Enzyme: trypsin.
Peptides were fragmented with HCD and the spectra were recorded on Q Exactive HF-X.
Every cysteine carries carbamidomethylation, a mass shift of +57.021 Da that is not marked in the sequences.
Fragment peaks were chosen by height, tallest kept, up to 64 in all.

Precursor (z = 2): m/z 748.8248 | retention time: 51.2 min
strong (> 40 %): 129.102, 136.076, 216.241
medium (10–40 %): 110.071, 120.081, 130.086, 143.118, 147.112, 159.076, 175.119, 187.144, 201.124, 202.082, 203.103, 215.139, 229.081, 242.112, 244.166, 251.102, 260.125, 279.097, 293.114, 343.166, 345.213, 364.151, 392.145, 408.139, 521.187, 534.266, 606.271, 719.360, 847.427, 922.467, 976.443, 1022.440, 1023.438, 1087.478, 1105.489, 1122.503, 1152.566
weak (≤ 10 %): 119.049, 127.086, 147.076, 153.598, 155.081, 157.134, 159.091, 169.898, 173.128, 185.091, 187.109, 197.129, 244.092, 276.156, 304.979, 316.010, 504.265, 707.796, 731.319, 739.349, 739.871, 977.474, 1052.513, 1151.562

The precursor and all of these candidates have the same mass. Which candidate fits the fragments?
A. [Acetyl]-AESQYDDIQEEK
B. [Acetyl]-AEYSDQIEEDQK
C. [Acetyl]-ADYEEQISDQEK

The answer is C, [Acetyl]-ADYEEQISDQEK. b and y ions with a match: 2 for A, 1 for B and 10 for C.

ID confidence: very strong
Annotation: 136.076 immonium Y, 129.102 y1-H2O, 606.271 y5, 147.112 y1, 976.443 y8, 130.086 y1-NH3, 1105.489 y9, 521.187 b4, 719.360 y6, 364.151 a3, 392.145 b3, 847.427 y7, 408.139 internal DYE, 229.081 b2, 1087.478 y9-H2O, 276.156 y2